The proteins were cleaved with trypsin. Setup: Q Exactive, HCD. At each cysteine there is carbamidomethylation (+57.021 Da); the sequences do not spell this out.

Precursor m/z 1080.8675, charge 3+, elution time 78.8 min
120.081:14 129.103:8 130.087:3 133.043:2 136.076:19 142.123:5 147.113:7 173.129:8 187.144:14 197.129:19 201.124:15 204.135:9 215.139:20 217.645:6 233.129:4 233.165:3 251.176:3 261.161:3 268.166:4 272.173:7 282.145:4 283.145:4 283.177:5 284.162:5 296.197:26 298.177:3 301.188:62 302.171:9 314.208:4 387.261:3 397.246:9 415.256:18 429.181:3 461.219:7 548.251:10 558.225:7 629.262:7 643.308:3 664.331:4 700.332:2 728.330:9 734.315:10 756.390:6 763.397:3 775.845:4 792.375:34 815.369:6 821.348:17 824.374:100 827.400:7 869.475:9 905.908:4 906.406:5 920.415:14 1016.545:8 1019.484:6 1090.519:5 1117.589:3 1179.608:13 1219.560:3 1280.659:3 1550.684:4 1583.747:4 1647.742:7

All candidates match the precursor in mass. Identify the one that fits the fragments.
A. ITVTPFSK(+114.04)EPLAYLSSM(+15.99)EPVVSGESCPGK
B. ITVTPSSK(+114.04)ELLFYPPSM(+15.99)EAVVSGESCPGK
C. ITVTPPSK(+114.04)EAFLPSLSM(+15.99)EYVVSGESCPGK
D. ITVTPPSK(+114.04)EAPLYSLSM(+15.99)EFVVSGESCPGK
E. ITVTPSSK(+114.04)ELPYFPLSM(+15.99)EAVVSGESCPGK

Which one? B, ITVTPSSK(+114.04)ELLFYPPSM(+15.99)EAVVSGESCPGK. Count the b and y ions that match: 13 for A, 19 for B, 12 for C, 12 for D and 15 for E.

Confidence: near certain, 99%
Matched peaks: imm(F) = 120.081; y1-H2O+ = 129.103; y1-NH3+ = 130.087; imm(C(cam)) = 133.043; imm(Y) = 136.076; y1+ = 147.113; TV-CO internal = 173.129; a2+ = 187.144; b2-H2O+ = 197.129; TV internal = 201.124; y2+ = 204.135; b2+ = 215.139; LF-CO internal = 233.165; LF internal = 261.161; PPS internal = 282.145; y3-H2O+ = 283.177; y3-NH3+ = 284.162; b3-H2O+ = 296.197; VTP internal = 298.177; y3+ = 301.188; TVT internal = 302.171; b3+ = 314.208; a4+ = 387.261; b4-H2O+ = 397.246; b4+ = 415.256; PPSM(+15.99) internal = 429.181; y4+ = 461.219; y5+ = 548.251; PPSM(+15.99)E internal = 558.225; PPSM(+15.99)EA internal = 629.262; PSSK(+114.04)E internal = 643.308; y7+ = 734.315; PSSK(+114.04)EL internal = 756.390; y15++ = 775.845; y16-CH4SO++ = 792.375; y16-H2O++ = 815.369; y8+ = 821.348; y16++ = 824.374; y17++ = 905.908; y17++ iso1 = 906.406; y9+ = 920.415; y10+ = 1019.484; y11+ = 1090.519; y12+ = 1219.560; y15+ = 1550.684; y16-CH4SO+ = 1583.747; y16+ = 1647.742